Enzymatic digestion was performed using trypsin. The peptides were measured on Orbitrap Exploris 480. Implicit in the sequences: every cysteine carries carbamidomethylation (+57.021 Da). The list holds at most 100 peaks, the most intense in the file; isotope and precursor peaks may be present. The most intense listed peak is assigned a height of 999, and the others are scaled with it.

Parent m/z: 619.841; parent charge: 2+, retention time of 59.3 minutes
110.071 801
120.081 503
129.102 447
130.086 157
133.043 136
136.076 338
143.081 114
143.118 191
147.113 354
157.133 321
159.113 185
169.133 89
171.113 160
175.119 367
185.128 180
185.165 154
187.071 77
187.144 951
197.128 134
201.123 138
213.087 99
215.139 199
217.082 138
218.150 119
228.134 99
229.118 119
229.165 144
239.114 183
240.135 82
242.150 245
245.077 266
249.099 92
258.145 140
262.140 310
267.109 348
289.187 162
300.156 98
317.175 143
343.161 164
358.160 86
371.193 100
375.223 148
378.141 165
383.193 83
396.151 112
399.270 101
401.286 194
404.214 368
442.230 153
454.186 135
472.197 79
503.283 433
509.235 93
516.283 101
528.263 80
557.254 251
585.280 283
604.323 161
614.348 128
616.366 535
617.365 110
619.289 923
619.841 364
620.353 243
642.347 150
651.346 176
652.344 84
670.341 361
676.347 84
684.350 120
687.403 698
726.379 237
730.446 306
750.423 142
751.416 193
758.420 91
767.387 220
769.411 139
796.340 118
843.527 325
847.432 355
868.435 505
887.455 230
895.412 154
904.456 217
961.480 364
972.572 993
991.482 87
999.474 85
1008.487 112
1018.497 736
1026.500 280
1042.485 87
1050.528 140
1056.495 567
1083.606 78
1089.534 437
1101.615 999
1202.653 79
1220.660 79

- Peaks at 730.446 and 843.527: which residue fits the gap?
  Measured gap 113.081 versus residue mass 113.084: a match to leucine or isoleucine (L/I).

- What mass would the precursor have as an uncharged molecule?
  1237.667 Da. Working: subtract the proton mass 1.00728 from the m/z, then multiply by 2.

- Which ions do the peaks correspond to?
  175.119 [y1] | 401.286 [y3] | 730.446 [y6] | 843.527 [y7] | 972.572 [y8] | 1101.615 [y9] | 267.109 [b2] | 396.151 [b3] | 509.235 [b4] | 1083.606 [y9-18] | 249.099 [b2-18] | 378.141 [b3-18] | 239.114 [a2] | 619.841 [precursor^2+] | 110.071 [imm. H]

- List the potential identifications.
  * HEEIITDLIR: secure, 99%

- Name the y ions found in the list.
  y1, y3, y6, y7, y8 and y9.

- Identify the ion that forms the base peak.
  Identity of m/z 1101.615: y9 - the last 9 residues (EEIITDLIR), charge 1+.

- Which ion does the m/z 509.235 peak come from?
  The peak at m/z 509.235 is assigned to b4, which represents the first 4 residues (HEEI), charge 1+.

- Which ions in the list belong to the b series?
  b2, b3 and b4.